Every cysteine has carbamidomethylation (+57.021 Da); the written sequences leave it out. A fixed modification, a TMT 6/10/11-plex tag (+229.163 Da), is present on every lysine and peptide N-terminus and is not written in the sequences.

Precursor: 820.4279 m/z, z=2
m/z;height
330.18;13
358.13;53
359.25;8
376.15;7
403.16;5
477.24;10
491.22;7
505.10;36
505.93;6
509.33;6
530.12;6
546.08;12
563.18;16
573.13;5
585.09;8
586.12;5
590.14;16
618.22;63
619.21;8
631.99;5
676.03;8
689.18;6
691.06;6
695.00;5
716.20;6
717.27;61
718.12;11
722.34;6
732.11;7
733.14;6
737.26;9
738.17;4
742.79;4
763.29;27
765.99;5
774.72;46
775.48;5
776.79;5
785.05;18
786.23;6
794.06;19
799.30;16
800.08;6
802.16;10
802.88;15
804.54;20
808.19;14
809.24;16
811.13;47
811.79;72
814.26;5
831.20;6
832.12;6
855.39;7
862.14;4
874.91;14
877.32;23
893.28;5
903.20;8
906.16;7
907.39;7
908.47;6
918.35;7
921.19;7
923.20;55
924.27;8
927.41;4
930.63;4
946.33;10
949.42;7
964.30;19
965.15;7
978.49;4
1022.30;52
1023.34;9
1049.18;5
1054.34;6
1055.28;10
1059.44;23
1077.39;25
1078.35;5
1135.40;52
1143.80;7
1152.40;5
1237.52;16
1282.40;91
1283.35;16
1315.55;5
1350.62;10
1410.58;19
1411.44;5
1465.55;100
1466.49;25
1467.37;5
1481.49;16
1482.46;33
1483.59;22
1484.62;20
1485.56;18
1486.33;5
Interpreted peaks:
1465.55: b(10)
1282.40: y(10)
618.22: b(3)
717.27: b(4)
923.20: y(7)
358.13: b(1)
1135.40: y(9)
1022.30: y(8)
811.13: prec-H2O 2+
505.10: b(2)
763.29: y(6)
1077.39: b(7)
1466.49: b(10) M+1
877.32: b(5)
1059.44: b(7)-H2O
964.30: b(6)
1237.52: b(8)
590.14: a(3)
563.18: y(4)
1283.35: y(10) M+1
546.08: y(4)-NH3
718.12: b(4) M+1
946.33: b(6)-H2O
1350.62: b(9)
477.24: a(2)
1023.34: y(8) M+1
359.25: b(1) M+1
676.03: y(5)
924.27: y(7) M+1
619.21: b(3) M+1
906.16: y(7)-NH3
965.15: b(6) M+1
505.93: b(2) M+1
403.16: y(3)
1078.35: b(7) M+1
ID: QFLVCSICLDR
How sure: 0.99
Not ruled out: none in contention
PTMs: only the fixed ones; Chemical formula: C68[13C]4H119N18[15N]O20S2; Theoretical neutral mass: 1638.8425 Da; Precursor mass error: -0.7 ppm; Matched intensity: 58%; Bond coverage: 10 of 10; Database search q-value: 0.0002; Protein: Tripartite motif-containing protein 3 (Trim3, Q9R1R2); Location: 18-28; Taxon: Mus musculus

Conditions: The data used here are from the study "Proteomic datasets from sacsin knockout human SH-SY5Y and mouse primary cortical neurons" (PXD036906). The sample under study is from Mus musculus. Digestion of the proteins employed trypsin. Fragmented using CID. MS2 resolution: low (0.5 m/z tolerance).